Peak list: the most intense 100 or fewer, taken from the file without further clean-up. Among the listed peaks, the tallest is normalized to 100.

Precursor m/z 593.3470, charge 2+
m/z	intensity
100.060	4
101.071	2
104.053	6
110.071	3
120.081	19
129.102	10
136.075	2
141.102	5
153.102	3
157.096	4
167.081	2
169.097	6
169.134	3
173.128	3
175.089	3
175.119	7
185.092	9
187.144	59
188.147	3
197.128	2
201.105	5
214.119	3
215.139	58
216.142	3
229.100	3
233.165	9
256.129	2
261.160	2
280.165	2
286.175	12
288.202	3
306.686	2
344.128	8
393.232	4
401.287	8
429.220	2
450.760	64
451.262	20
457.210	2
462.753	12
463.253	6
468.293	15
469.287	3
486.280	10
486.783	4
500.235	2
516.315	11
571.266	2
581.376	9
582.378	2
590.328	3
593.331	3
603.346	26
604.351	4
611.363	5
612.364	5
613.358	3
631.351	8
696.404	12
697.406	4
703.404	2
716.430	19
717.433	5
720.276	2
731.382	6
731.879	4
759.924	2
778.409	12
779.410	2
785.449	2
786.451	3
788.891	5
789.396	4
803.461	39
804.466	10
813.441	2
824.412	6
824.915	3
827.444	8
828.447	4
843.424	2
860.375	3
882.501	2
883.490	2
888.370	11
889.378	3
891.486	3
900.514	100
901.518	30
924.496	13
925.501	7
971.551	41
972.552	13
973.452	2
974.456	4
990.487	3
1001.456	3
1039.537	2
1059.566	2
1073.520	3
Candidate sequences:
  TLAPSISDILR: 99%
Modifications: none
Precursor mass error: +2.5 ppm
Explained intensity: 66%
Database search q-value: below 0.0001
Precursor neutral mass: 1184.679 Da
Explained peaks: internal-AP-CO = 141.102 | internal-PS-CO = 157.096 | internal-PS-H2O = 167.081 | internal-AP = 169.097 | y1 = 175.119 | internal-PS = 185.092 | a2 = 187.144 | a2 iso1 = 188.147 | b2-H2O = 197.128 | b2 = 215.139 | b2 iso1 = 216.142 | internal-APS = 256.129 | b3 = 286.175 | y2 = 288.202 | y7-H2O 2+ = 393.232 | y3 = 401.287 | y8 2+ = 450.760 | y8 2+ iso1 = 451.262 | y9 2+ = 486.280 | y9 2+ iso1 = 486.783 | internal-PSISD = 500.235 | y4 = 516.315 | y5 = 603.346 | y5 iso1 = 604.351 | y6 = 716.430 | y6 iso1 = 717.433 | y7-H2O = 785.449 | y7 = 803.461 | y7 iso1 = 804.466 | y8-H2O = 882.501 | y8-NH3 = 883.490 | y8 = 900.514 | y8 iso1 = 901.518 | y9 = 971.551 | y9 iso1 = 972.552
Another precursor seems to contribute: FLPMDLPPVR, 2+, precursor 592.83. Ions: b2 = 261.160 | y4 = 468.293 | y5 = 581.376 | y6 = 696.404 | y7 = 827.444 | y8 = 924.496

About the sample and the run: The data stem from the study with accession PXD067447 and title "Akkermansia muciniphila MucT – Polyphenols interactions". Organism(s): Akkermansia muciniphila ATCC BAA-835. Proteins were proteolysed with trypsin. Fragmentation was carried out by HCD, with Orbitrap Exploris 480 as the instrument.